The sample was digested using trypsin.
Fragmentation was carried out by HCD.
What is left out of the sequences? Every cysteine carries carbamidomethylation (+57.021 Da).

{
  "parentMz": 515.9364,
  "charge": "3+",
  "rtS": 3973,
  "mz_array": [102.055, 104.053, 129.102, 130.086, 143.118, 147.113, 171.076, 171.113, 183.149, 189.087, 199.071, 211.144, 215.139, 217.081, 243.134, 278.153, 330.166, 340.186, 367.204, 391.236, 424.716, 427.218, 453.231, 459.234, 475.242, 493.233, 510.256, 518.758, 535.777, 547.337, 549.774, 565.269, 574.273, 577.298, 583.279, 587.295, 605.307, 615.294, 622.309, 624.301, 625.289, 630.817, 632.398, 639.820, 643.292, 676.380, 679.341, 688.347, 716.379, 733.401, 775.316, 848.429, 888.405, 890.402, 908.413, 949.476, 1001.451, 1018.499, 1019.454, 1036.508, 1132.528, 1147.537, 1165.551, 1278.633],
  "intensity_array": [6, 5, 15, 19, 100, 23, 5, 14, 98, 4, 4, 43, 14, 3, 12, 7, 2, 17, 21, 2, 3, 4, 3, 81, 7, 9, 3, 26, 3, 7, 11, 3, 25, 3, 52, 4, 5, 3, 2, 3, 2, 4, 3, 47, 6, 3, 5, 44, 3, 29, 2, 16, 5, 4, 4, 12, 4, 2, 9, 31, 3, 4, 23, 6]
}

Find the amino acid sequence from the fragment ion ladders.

Precursor record: m/z 515.9364 | charge 3+ | neutral mass 1544.787 Da.

From a start of water plus a proton (19.018), the y ions read from the C-terminal end:
y1 147.113: +128.095 = K
y2 278.153: +131.040 = M
y3 391.236: +113.083 = L/I
y4 547.337: +156.101 = R
y5 676.380: +129.043 = E
y6 733.401: +57.021 = G
y7 848.429: +115.028 = D
y8 949.476: +101.047 = T
y9 1036.508: +87.032 = S
y10 1165.551: +129.043 = E
y11 1278.633: +113.082 = L/I
From the end of the y ladder to the whole peptide (MH+): 267.16 = residues not identified by this step

These singly charged ions give only part of the sequence: <267.16>LESTDGERLMK. I and L are not distinguished.

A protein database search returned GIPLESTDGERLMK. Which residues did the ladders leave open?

GIP accounts for the 267.16 gap (calc. 267.158).
The peptide's calculated mass is 1544.787 Da.

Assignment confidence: 99%
Fragment ions: 102.055 (imm E), 104.053 (imm M), 129.102 (y1-H2O), 130.086 (y1-NH3), 143.118 (a2), 147.113 (y1), 171.076 (int ST-H2O), 171.113 (b2), 183.149 (int IP-CO), 189.087 (int ST), 199.071 (int ES-H2O), 211.144 (int IP), 215.139 (int LE-CO), 217.081 (int ES), 243.134 (int LE), 278.153 (y2), 330.166 (int LES), 340.186 (int PLE), 367.204 (y6++), 391.236 (y3), 424.716 (y7++), 427.218 (int PLES), 459.234 (y12+++), 475.242 (y8++), 510.256 (p-NH3+++), 518.758 (y9++), 547.337 (y4), 574.273 (y10-H2O++), 583.279 (y10++), 630.817 (y11-H2O++), 639.820 (y11++), 643.292 (int PLESTD), 676.380 (y5), 679.341 (y12-H2O++), 688.347 (y12++), 716.379 (y6-NH3), 733.401 (y6), 848.429 (y7), 949.476 (y8), 1018.499 (y9-H2O), 1036.508 (y9), 1147.537 (y10-H2O), 1165.551 (y10), 1278.633 (y11)